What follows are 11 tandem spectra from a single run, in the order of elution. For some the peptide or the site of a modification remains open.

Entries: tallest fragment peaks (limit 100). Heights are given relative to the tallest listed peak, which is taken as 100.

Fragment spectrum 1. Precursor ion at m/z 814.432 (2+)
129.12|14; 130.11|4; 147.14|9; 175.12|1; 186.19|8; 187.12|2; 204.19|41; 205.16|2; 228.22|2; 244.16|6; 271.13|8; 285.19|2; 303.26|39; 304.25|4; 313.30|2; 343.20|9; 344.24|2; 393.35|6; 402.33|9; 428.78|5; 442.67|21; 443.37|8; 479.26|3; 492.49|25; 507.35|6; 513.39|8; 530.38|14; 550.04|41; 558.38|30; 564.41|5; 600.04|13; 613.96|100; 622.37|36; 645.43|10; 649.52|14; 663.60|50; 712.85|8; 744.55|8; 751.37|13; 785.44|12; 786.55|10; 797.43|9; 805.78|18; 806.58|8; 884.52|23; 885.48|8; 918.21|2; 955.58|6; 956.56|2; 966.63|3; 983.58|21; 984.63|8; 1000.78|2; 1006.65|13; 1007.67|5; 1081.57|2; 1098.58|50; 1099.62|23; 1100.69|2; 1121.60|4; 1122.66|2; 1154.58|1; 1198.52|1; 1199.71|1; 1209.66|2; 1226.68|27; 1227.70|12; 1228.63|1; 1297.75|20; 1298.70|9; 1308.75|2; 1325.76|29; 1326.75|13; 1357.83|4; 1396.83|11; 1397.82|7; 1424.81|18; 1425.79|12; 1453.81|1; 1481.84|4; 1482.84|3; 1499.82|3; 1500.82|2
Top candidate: GGRHVDYVVDQVVGK
Confidence: confident, 99%
Identified fragments: 147.14 is y1+, 204.19 is y2+, 303.26 is y3+, 402.33 is y4+, 530.38 is y5+, 645.43 is y6+, 744.55 is y7+, 1006.65 is y9+, 1121.60 is y10+, 1357.83 is y12+, 271.13 is b3+, 507.35 is b5+, 622.37 is b6+, 785.44 is b7+, 393.35 is b7++, 884.52 is b8+, 983.58 is b9+, 492.49 is b9++, 1098.58 is b10+, 550.04 is b10++, 1226.68 is b11+, 613.96 is b11++, 1325.76 is b12+, 663.60 is b12++, 1424.81 is b13+, 1481.84 is b14+, 129.12 is y1-H2O+, 186.19 is y2-H2O+, 513.39 is y5-NH3+, 966.63 is b9-NH3+, 1081.57 is b10-NH3+, 1209.66 is b11-NH3+, 1308.75 is b12-NH3+, 479.26 is a5+, 955.58 is a9+, 1297.75 is a12+, 1396.83 is a13+, 805.78 is precursor-H2O++, 885.48 is b8+ isotope, 984.63 is b9+ isotope, 1007.67 is y9+ isotope, 1099.62 is b10+ isotope, 1122.66 is y10+ isotope, 1227.70 is b11+ isotope, 1326.75 is b12+ isotope, 1425.79 is b13+ isotope, 1482.84 is b14+ isotope

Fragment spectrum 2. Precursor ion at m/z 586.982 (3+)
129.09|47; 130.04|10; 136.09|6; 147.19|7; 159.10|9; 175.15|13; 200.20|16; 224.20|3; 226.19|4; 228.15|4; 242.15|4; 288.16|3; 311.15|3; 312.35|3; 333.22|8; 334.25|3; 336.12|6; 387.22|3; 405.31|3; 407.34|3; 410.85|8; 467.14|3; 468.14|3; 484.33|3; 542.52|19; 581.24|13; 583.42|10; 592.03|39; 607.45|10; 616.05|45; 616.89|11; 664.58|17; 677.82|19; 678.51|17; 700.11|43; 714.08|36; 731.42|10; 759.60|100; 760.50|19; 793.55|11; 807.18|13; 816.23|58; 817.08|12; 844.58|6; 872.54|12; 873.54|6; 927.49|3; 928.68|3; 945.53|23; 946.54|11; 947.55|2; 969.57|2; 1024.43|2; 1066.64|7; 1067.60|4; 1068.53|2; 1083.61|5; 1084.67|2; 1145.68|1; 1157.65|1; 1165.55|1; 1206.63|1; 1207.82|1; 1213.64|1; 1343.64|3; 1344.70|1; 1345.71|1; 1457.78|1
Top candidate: KLYGDVPFIEERHR
Confidence: confident, 99%
Identified fragments: 175.15 is y1+, 312.35 is y2+, 468.14 is y3+, 1083.61 is y8+, 542.52 is y8++, 592.03 is y9++, 677.82 is y11++, 759.60 is y12++, 816.23 is y13++, 242.15 is b2+, 405.31 is b3+, 969.57 is y7-NH3+, 1066.64 is y8-NH3+, 807.18 is y13-H2O++, 224.20 is b2-H2O+, 581.24 is precursor-H2O+++, 136.09 is immonium Y, 1067.60 is y8-NH3+ isotope, 1084.67 is y8+ isotope

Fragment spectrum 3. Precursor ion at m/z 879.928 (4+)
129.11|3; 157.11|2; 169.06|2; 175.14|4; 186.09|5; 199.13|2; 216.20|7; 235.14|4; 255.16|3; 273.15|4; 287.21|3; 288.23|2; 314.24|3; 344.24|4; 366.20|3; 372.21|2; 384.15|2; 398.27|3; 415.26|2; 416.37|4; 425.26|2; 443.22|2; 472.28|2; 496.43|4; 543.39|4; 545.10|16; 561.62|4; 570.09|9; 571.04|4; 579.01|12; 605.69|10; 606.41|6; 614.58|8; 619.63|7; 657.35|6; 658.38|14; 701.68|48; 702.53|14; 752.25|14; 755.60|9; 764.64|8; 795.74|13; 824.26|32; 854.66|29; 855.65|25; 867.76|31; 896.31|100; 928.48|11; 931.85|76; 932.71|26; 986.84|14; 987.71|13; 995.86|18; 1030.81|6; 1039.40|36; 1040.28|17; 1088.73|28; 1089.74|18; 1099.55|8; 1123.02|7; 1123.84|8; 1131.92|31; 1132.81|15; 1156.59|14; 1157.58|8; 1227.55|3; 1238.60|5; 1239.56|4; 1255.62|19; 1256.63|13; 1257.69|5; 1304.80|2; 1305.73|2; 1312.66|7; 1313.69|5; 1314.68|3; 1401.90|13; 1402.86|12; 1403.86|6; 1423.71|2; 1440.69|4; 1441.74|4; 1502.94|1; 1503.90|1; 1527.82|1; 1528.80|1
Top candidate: GSGFGHNGVDGNGVGQSQAGSGSTPSEPHPVLEKLR
Confidence: confident, 99%
Identified fragments: 175.14 is y1+, 416.37 is y3+, 854.66 is y7+, 496.43 is y8++, 1088.73 is y9+, 545.10 is y9++, 1304.80 is y11+, 1401.90 is y12+, 701.68 is y12++, 1502.94 is y13+, 752.25 is y13++, 795.74 is y14++, 824.26 is y15++, 867.76 is y16++, 931.85 is y18++, 995.86 is y19++, 1039.40 is y20++, 1131.92 is y22++, 543.39 is b6+, 657.35 is b7+, 928.48 is b10+, 1099.55 is b12+, 1156.59 is b13+, 579.01 is b13++, 1255.62 is b14+, 1312.66 is b15+, 1440.69 is b16+, 1527.82 is b17+, 764.64 is b17++, 1238.60 is b14-NH3+, 658.38 is y5+ or y19-H2O+++, 896.31 is y17++ or y27-H2O+++, 1089.74 is y9+ isotope, 1157.58 is b13+ isotope, 1239.56 is b14-NH3+ isotope, 1256.63 is b14+ isotope, 1305.73 is y11+ isotope, 1313.69 is b15+ isotope, 1402.86 is y12+ isotope, 1441.74 is b16+ isotope, 1503.90 is y13+ isotope, 1528.80 is b17+ isotope

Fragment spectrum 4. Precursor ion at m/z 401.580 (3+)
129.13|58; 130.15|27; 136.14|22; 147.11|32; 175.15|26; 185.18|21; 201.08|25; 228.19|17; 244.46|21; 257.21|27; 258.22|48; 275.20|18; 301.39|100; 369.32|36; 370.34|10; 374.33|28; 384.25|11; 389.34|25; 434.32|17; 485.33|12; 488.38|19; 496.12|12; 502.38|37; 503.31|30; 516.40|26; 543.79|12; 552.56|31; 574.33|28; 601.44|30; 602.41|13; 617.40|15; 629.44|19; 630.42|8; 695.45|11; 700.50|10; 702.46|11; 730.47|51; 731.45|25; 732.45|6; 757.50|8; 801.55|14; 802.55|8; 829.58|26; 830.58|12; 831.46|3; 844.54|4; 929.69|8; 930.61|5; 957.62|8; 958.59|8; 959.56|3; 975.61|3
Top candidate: VLRFIAEVQK
Confidence: confident, 99%
Identified fragments: 147.11 is y1+, 275.20 is y2+, 374.33 is y3+, 503.31 is y4+, 574.33 is y5+, 496.12 is y8++, 552.56 is y9++, 369.32 is b3+, 516.40 is b4+, 629.44 is b5+, 700.50 is b6+, 829.58 is b7+, 129.13 is y1-H2O+, 257.21 is y2-H2O+, 258.22 is y2-NH3+, 485.33 is y4-H2O+, 488.38 is a4+, 185.18 is a2+ or b3++, 370.34 is b3+ isotope, 630.42 is b5+ isotope, 830.58 is b7+ isotope

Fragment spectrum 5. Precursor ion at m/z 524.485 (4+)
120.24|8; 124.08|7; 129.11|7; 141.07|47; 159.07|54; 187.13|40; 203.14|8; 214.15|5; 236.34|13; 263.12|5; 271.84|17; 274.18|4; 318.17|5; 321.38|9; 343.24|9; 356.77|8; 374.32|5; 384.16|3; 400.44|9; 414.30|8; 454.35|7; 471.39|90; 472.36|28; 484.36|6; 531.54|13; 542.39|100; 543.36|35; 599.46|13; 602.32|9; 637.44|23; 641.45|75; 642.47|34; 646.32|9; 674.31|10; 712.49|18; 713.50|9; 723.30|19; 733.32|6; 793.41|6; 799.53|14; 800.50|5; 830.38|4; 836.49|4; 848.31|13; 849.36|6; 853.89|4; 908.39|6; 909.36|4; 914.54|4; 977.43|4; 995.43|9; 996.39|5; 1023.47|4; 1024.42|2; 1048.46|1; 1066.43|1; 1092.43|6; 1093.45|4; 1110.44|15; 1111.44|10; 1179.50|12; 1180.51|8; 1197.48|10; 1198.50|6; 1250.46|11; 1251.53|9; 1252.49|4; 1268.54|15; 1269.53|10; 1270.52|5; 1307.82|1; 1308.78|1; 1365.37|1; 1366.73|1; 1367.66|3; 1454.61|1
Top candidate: GESDDFHMDFDSAVAPRAK
Confidence: confident, 99%
Identified fragments: 374.32 is y3+, 471.39 is y4+, 236.34 is y4++, 542.39 is y5+, 271.84 is y5++, 641.45 is y6+, 321.38 is y6++, 712.49 is y7+, 356.77 is y7++, 799.53 is y8+, 400.44 is y8++, 914.54 is y9+, 1307.82 is y12+, 723.30 is y13++, 853.89 is y15++, 187.13 is b2+, 274.18 is b3+, 1454.61 is b13+, 129.11 is y1-H2O+, 454.35 is y4-NH3+, 159.07 is a2+, 1268.54 is a11+, 531.54 is y10++ or y14+++, 602.32 is y16-H2O+++ or y16-NH3+++, 120.24 is immonium F, 472.36 is y4+ isotope, 543.36 is y5+ isotope, 642.47 is y6+ isotope, 713.50 is y7+ isotope, 800.50 is y8+ isotope, 1308.78 is y12+ isotope

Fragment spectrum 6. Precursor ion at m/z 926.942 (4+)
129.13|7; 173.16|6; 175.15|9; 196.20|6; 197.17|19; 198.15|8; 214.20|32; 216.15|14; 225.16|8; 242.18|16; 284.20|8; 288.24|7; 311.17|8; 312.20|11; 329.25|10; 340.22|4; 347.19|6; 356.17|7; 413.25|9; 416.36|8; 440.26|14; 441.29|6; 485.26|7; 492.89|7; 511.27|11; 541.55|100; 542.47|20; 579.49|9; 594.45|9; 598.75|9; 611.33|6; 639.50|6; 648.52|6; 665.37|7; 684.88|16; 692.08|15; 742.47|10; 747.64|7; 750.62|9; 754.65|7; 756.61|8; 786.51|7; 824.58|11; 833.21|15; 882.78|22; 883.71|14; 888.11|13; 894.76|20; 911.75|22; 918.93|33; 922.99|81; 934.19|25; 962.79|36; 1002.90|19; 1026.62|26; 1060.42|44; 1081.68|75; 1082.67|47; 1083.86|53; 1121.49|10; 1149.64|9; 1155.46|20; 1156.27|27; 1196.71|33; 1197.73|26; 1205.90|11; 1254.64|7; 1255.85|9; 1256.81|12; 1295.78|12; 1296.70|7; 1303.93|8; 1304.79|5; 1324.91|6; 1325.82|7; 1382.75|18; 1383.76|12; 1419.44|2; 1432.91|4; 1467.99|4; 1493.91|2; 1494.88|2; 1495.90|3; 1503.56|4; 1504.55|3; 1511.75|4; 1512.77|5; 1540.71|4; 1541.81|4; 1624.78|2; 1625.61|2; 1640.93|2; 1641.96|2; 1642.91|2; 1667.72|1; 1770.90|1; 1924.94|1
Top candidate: QLSQATAAATNHTTDNGVGPEEESVDPNQYYKIR
Confidence: confident, 99%
Identified fragments: 175.15 is y1+, 288.24 is y2+, 416.36 is y3+, 579.49 is y4+, 742.47 is y5+, 492.89 is y7++, 1081.68 is y8+, 541.55 is y8++, 1196.71 is y9+, 598.75 is y9++, 1382.75 is y11+, 692.08 is y11++, 1640.93 is y13+, 934.19 is y15++, 962.79 is y16++, 1324.91 is y23++, 1467.99 is y26++, 1503.56 is y27++, 1026.62 is y28+++, 1083.86 is y30+++, 242.18 is b2+, 329.25 is b3+, 225.16 is b2-NH3+, 311.17 is b3-H2O+, 312.20 is b3-NH3+, 440.26 is b4-NH3+, 511.27 is b5-NH3+, 611.33 is b6-H2O+, 824.58 is b9-H2O+, 833.21 is b17-H2O++, 1303.93 is b26-H2O++, 214.20 is a2+, 1002.90 is y27+++ or y17-H2O++, 1155.46 is y20++ or y32+++, 1205.90 is y21++ or b24++, 1295.78 is y10+ or b13+, 1082.67 is y8+ isotope, 1197.73 is y9+ isotope, 1383.76 is y11+ isotope, 1641.96 is y13+ isotope

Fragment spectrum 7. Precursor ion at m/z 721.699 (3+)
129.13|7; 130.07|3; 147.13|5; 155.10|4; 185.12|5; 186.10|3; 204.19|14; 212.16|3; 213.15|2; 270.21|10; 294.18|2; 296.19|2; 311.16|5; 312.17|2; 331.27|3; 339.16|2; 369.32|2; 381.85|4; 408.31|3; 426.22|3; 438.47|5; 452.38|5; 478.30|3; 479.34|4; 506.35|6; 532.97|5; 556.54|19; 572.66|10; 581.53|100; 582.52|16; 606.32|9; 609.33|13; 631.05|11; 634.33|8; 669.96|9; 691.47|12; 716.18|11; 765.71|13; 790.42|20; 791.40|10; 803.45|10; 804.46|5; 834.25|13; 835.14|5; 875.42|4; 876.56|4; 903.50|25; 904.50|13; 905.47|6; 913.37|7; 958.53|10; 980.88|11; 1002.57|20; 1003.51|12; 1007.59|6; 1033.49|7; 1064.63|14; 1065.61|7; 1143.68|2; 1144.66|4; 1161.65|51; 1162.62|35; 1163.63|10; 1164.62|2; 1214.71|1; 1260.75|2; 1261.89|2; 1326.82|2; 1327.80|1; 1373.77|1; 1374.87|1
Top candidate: unidentified

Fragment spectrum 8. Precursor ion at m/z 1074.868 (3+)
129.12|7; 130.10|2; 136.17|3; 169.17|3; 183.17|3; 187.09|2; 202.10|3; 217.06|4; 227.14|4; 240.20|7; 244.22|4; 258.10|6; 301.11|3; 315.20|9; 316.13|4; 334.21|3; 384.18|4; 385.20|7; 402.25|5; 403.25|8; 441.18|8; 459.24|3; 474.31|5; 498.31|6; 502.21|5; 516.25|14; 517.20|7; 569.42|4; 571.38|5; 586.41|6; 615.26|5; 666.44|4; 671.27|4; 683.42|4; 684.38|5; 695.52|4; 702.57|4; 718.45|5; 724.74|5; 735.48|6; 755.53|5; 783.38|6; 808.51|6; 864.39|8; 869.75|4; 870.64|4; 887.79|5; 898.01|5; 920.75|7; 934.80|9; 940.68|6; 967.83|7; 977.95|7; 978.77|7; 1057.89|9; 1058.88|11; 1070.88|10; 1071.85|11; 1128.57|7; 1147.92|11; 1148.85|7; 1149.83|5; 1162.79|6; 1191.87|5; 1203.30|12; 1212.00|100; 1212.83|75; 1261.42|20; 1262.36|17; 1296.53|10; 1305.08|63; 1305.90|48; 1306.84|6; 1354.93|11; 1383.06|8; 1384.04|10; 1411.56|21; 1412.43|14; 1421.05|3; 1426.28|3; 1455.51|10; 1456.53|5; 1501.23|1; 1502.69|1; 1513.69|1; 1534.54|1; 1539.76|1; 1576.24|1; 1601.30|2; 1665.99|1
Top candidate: [Acetyl]-ASGGSGGVSVPALWSEVNRYGQNGDFTRALK
Confidence: confident, 99%
Identified fragments: 244.22 is y4++, 735.48 is y6+, 934.80 is y16++, 977.95 is y17++, 1070.88 is y18++, 1212.00 is y21++, 1261.42 is y22++, 1305.08 is y23++, 1411.56 is y26++, 258.10 is b3+, 315.20 is b4+, 402.25 is b5+, 459.24 is b6+, 516.25 is b7+, 615.26 is b8+, 129.12 is y1-H2O+, 571.38 is y5-NH3+, 718.45 is y6-NH3+, 183.17 is b2-H2O+, 240.20 is b3-H2O+, 384.18 is b5-H2O+, 441.18 is b6-H2O+, 684.38 is b9-H2O+, 136.17 is immonium Y

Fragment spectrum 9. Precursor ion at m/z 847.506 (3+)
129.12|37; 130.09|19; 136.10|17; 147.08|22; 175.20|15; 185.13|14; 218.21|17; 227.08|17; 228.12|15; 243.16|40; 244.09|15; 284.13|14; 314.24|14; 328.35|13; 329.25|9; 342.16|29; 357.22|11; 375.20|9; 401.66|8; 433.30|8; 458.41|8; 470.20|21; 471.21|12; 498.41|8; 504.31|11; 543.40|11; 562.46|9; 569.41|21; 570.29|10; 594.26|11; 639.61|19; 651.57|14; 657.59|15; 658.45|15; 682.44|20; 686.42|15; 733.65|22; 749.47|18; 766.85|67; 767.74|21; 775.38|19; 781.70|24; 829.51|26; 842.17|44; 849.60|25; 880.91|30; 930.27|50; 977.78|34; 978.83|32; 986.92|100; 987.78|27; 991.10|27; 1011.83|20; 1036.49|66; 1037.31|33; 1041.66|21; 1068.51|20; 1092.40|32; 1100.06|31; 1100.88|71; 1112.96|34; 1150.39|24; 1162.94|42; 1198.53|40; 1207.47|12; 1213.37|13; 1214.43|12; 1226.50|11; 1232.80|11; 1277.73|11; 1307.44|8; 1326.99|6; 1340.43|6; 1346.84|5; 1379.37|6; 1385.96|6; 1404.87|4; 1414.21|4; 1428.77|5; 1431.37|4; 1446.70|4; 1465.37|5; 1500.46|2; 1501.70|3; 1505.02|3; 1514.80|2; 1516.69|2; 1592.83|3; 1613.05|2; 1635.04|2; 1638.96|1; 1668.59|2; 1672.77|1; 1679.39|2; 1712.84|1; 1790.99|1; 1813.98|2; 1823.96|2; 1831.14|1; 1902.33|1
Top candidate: [Acetyl]-AEVQVLVLDGRGHLLGRLAAIVAK
Confidence: confident, 99%
Identified fragments: 147.08 is y1+, 218.21 is y2+, 766.85 is y15++, 880.91 is y17++, 930.27 is y18++, 986.92 is y19++, 658.45 is y19+++, 1036.49 is y20++, 1100.06 is y21++, 243.16 is b2+, 342.16 is b3+, 470.20 is b4+, 569.41 is b5+, 682.44 is b6+, 781.70 is b7+, 1112.96 is b21++, 775.38 is b22+++, 129.12 is y1-H2O+, 977.78 is y19-H2O++, 314.24 is a3+, 1011.83 is y10+ or b19-H2O++, 570.29 is b5+ isotope

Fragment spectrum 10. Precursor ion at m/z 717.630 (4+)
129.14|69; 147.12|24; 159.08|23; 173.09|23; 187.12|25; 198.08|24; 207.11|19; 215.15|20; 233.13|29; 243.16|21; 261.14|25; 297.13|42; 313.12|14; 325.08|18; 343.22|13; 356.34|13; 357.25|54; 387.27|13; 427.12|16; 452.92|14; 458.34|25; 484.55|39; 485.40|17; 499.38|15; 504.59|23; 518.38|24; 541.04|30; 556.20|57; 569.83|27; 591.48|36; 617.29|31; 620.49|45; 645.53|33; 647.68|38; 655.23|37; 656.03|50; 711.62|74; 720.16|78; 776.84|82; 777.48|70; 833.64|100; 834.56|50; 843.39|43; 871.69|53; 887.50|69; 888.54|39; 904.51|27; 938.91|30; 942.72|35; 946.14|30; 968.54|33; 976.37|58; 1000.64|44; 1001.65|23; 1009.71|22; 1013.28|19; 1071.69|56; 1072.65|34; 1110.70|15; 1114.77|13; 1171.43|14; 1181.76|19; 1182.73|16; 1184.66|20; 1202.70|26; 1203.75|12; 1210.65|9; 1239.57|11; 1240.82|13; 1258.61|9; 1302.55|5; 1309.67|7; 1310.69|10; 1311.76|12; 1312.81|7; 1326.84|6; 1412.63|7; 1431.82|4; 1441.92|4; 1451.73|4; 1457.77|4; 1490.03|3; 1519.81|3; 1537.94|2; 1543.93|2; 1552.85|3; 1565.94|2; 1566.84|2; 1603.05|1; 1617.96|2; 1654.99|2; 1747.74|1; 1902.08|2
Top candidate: TPASQDRILQEAQNLMALTNVDTPLK
Confidence: confident, 98%
Identified fragments: 147.12 is y1+, 458.34 is y4+, 887.50 is y8+, 1000.64 is y9+, 1071.69 is y10+, 1202.70 is y11+, 1110.70 is b10+, 556.20 is b10++, 1239.57 is b11+, 620.49 is b11++, 1310.69 is b12+, 656.03 is b12++, 720.16 is b13++, 1552.85 is b14+, 776.84 is b14++, 833.64 is b15++, 129.14 is y1-H2O+, 1184.66 is y11-H2O+, 243.16 is y2-NH3+ or b5++, 357.25 is b4+ or y3+, 888.54 is y8+ isotope, 1001.65 is y9+ isotope, 1072.65 is y10+ isotope, 1203.75 is y11+ isotope

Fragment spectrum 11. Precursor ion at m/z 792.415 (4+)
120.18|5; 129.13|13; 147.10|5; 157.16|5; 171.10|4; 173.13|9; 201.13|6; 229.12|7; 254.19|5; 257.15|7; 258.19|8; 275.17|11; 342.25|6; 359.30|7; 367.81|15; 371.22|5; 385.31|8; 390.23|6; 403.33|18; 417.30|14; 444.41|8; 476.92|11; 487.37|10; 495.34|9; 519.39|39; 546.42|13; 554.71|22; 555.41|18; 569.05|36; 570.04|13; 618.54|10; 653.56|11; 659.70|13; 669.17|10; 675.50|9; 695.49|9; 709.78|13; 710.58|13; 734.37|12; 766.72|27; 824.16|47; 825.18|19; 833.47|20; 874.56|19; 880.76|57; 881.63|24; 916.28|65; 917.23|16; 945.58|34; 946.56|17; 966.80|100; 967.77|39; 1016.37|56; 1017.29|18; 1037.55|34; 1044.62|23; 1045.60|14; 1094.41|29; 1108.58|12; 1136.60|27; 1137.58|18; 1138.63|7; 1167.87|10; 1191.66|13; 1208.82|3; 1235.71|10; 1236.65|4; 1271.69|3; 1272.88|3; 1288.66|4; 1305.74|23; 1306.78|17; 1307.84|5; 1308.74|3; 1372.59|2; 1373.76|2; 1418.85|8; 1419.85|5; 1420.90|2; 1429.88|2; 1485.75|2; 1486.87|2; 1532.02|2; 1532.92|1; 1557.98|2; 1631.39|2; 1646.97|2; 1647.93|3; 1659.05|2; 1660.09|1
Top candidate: SSQRQM[Oxidation]VFGVVTAIDLLNFVAAQERDQK
Confidence: confident, 99%
Identified fragments: 390.23 is y3+, 546.42 is y4+, 675.50 is y5+, 874.56 is y7+, 945.58 is y8+, 1044.62 is y9+, 1191.66 is y10+, 1305.74 is y11+, 653.56 is y11++, 1418.85 is y12+, 766.72 is y13++, 1646.97 is y14+, 824.16 is y14++, 880.76 is y15++, 916.28 is y16++, 966.80 is y17++, 1016.37 is y18++, 1094.41 is y20++, 1167.87 is y21++, 734.37 is b6+, 367.81 is b6++, 833.47 is b7+, 417.30 is b7++, 1037.55 is b9+, 519.39 is b9++, 1136.60 is b10+, 569.05 is b10++, 1235.71 is b11+, 618.54 is b11++, 669.17 is b12++, 129.13 is y1-H2O+, 257.15 is y2-H2O+, 258.19 is y2-NH3+, 1288.66 is y11-NH3+, 157.16 is b2-H2O+, 1108.58 is a10+, 275.17 is y2+ or a3+, 120.18 is immonium F, 946.56 is y8+ isotope, 1045.60 is y9+ isotope, 1137.58 is b10+ isotope, 1236.65 is b11+ isotope, 1306.78 is y11+ isotope, 1419.85 is y12+ isotope

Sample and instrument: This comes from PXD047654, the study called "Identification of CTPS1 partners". The biological material was derived from Homo sapiens. The study asks which proteins associate with the CTP synthetase CTPS1. GFP-tagged CTPS1 or GFP alone was stably expressed in CTPS1-knockout HEK293T cells and pulled down with anti-GFP beads for interactor identification by LC-MS/MS, with four independent samples per bait. The sample: strain: HEK293T; material: cells; extract: GFP-Trap immunoprecipitate, on-bead tryptic digest. Protein digestion was performed with trypsin. Spectra were acquired by HCD fragmentation; the instrument was Orbitrap Fusion. MS2 resolution: low (0.5 m/z tolerance).